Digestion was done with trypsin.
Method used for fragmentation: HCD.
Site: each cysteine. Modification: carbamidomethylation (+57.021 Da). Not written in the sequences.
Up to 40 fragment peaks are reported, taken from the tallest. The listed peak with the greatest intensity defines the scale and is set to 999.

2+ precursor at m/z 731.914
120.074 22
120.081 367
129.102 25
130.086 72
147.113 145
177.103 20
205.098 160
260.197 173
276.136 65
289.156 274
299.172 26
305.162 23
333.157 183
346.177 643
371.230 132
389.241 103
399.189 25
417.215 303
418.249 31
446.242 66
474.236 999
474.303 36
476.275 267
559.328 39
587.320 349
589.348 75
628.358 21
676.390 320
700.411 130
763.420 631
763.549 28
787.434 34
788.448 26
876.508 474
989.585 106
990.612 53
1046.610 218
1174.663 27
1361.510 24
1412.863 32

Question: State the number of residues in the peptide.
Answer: Residue count: 14.

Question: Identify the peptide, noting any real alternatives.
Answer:
1. (ac)-VFGAGLLSSISELK | 99%

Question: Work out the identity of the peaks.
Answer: b5 474.24, b3 346.18, y7 763.42, y8 876.51, imm(F) 120.08, b6 587.32, y6 676.39, b4 417.22, b2 289.16, y4 476.28, y10 1046.61, int. FGAG 333.16, y2 260.20, int. FG 205.10, y1 147.11, y3-H2O 371.23, b7 700.41, y9 989.59, y3 389.24, y1-NH3 130.09, a5 446.24, int. FGA 276.14, y11++ 559.33, b8 787.43, y12 1174.66, int. GAGL 299.17, y1-H2O 129.10, int. FG-CO 177.10

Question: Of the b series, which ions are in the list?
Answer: b2, b3, b4, b5, b6, b7 and b8.

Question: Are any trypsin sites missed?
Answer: Count: 0.

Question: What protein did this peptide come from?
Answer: Tryptophan 5-hydroxylase 1 (TPH1, P17752), residues 329 to 342.